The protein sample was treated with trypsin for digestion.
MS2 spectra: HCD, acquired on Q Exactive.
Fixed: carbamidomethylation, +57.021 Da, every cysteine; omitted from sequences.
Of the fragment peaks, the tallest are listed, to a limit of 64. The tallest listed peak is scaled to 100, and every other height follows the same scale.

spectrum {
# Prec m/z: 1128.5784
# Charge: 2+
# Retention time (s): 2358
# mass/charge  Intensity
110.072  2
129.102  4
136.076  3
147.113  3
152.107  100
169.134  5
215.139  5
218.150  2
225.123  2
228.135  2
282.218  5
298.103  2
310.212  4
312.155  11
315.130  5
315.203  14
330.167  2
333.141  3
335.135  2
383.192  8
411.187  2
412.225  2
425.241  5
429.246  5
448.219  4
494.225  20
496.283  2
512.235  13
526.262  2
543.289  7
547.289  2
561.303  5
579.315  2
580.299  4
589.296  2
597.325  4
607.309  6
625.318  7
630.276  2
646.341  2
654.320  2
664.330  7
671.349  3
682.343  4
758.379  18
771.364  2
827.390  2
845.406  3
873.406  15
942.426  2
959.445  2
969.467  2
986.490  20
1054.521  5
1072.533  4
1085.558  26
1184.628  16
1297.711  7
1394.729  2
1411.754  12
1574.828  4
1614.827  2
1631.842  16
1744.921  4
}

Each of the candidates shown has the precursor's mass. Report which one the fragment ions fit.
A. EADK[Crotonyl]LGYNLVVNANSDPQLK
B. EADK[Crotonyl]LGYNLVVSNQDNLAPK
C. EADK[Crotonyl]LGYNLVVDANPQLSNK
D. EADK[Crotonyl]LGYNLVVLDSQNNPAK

EADK[Crotonyl]LGYNLVVLDSQNNPAK, listed as D.

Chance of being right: 0.99
Interpreted peaks:
y1 +K	147.113
y2 +A	218.150
y3 +P	315.203
y4 +N	429.246
y5 +N	543.289
y6 +Q	671.349
y7 +S	758.379
y8 +D	873.406
y9 +L	986.490
y10 +V	1085.558
y11 +V	1184.628
y12 +L	1297.711
y13 +N	1411.754
y14 +Y	1574.828
y15 +G	1631.842
y16 +L	1744.921
b4	512.235
b5 +L	625.318
b6 +G	682.343
b7 +Y	845.406
b8 +N	959.445
b9 +L	1072.533
y1-H2O	129.102
y5-NH3	526.262
y6-NH3	654.320
y9-NH3	969.467
y13-NH3	1394.729
y15-NH3	1614.827
b3-H2O	298.103
b4-H2O	494.225
b5-H2O	607.309
b6-H2O	664.330
b7-H2O	827.390
b8-NH3	942.426
b9-H2O	1054.521
a5	597.325
int. NL	228.135
int. K[Crotonyl]L-CO	282.218
int. K[Crotonyl]L	310.212
int. DK[Crotonyl]	312.155
int. GYN	335.135
int. ADK[Crotonyl]	383.192
int. DK[Crotonyl]L	425.241
int. LGYN	448.219
immonium Y	136.076